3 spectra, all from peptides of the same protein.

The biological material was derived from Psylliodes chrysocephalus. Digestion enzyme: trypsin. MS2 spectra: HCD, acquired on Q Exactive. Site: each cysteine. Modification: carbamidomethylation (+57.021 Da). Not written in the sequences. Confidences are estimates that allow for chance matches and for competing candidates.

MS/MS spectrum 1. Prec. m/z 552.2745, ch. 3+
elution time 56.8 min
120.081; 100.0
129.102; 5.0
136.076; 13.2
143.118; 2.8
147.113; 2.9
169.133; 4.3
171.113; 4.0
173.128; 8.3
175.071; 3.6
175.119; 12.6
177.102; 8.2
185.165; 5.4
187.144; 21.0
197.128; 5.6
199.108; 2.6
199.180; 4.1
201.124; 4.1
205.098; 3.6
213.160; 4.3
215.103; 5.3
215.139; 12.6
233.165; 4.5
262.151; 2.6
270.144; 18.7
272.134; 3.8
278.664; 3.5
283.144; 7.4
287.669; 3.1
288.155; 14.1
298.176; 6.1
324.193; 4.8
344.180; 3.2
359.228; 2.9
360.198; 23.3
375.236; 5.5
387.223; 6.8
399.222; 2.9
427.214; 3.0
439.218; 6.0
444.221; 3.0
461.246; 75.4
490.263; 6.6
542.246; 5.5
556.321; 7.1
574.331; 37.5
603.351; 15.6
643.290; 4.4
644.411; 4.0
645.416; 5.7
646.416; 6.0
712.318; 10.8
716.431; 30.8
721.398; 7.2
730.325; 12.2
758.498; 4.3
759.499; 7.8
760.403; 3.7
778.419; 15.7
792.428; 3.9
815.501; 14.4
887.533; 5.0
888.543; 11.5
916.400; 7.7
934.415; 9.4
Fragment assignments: y1 +R = 175.119; y3 +AN = 360.198; y4 +T = 461.246; y5 +L = 574.331; y5++ = 287.669; y6 +F = 721.398; y7 +G = 778.419; b2 +TP = 199.108; b3 +V = 298.176; b4 +T = 399.222; b6 +ED = 643.290; b7 +S = 730.325; b9 +FG = 934.415; y2-NH3 = 272.134; y4-NH3 = 444.221; y5-H2O = 556.321; y5-H2O++ = 278.664; y7-H2O = 760.403; b7-H2O = 712.318; b9-H2O = 916.400; a2 = 171.113; internal PV-CO = 169.133; internal VT-CO = 173.128; internal FG-CO = 177.102; internal LT-CO = 187.144; internal PV = 197.128; internal VT = 201.124; internal FG = 205.098; internal LT = 215.139; internal PVTED = 542.246; imm F = 120.081
Ranked matches:
#1 TPVTEDSFGFLTANR | 0.99
Looks chimeric with: SSLVILDLSR, 2+, precursor 551.83. Ions: b2 = 175.071; y2 = 262.151; b3 = 288.155; y3 = 375.236; b4 = 387.223; y4 = 490.263; y6 = 716.431; y7 = 815.501

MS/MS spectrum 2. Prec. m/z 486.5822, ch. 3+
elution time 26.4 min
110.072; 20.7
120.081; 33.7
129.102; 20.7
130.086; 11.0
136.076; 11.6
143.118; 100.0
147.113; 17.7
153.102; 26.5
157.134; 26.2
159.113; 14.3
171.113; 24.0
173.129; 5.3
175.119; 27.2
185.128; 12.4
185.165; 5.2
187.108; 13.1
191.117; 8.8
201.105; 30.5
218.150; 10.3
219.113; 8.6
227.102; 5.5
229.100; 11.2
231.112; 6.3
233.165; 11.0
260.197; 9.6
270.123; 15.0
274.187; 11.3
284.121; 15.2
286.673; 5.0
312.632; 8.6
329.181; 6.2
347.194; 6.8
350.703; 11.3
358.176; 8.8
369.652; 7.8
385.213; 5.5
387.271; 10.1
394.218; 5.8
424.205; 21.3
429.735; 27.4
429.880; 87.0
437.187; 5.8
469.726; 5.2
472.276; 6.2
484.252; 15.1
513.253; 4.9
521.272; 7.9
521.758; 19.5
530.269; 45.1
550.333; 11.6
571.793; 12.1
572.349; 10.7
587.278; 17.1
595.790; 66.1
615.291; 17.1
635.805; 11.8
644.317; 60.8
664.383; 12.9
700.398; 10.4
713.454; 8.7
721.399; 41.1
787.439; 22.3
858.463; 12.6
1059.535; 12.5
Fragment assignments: y1 +R = 175.119; y2 +V = 274.187; y3 +I = 387.271; y4 +Y = 550.333; y5 +N = 664.383; y6 +G = 721.399; y7 +H = 858.463; y7++ = 429.735; y9 +SN = 1059.535; y9++ = 530.269; y10++ +M = 595.790; y11++ +P = 644.317; y11+++ = 429.880; b2 +GL = 171.113; y9-NH3++ = 521.758; y10-NH3++ = 587.278; y11-NH3++ = 635.805; b2-H2O = 153.102; a2 = 143.118; internal PM-CO = 201.105; internal PM = 229.100; imm H = 110.072; imm Y = 136.076
Ranked matches:
#1 GLPMSNHGNYIVR | 0.99

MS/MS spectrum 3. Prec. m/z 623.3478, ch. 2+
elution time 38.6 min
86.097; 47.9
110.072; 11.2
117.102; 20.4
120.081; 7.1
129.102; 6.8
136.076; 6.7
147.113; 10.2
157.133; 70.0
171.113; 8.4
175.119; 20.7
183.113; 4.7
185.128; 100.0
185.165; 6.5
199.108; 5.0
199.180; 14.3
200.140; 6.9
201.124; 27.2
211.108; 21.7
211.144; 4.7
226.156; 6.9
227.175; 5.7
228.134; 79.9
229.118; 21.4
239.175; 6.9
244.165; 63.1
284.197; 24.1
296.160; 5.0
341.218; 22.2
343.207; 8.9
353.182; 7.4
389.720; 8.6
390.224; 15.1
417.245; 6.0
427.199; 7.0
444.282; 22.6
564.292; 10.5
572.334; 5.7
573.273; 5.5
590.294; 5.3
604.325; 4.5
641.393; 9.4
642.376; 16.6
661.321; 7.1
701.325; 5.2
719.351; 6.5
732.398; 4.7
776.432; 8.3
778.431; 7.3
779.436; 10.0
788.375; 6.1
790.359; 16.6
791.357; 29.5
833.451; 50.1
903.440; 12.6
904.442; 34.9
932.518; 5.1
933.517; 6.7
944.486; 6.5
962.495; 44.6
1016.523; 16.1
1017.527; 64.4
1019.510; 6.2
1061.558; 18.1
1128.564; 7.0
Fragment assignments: y1 +K = 147.113; y2 +P = 244.165; y4 +SI = 444.282; y5 +Q = 572.334; y7 +GF = 776.432; y8 +G = 833.451; y9 +E = 962.495; y10 +V = 1061.558; b2 +AL = 185.128; b3 +V = 284.197; y1-H2O = 129.102; y2-H2O = 226.156; y9-H2O = 944.486; a2 = 157.133; internal SI-H2O = 183.113; internal SI = 201.124; internal VE-H2O = 211.108; internal IP = 211.144; internal VE = 229.118; imm L/I = 86.097; imm F = 120.081
Ranked matches:
#1 ALVEGGFQSIPK | 0.99

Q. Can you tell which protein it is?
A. Electron transfer flavoprotein-ubiquinone oxidoreductase (PSYICH_LOCUS3853, A0A9P0CIP4).

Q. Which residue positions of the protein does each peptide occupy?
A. TPVTEDSFGFLTANR (123-137), GLPMSNHGNYIVR (146-158), ALVEGGFQSIPK (348-359).

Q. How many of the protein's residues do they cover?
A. They account for 40 of the protein's 597 residues (7%).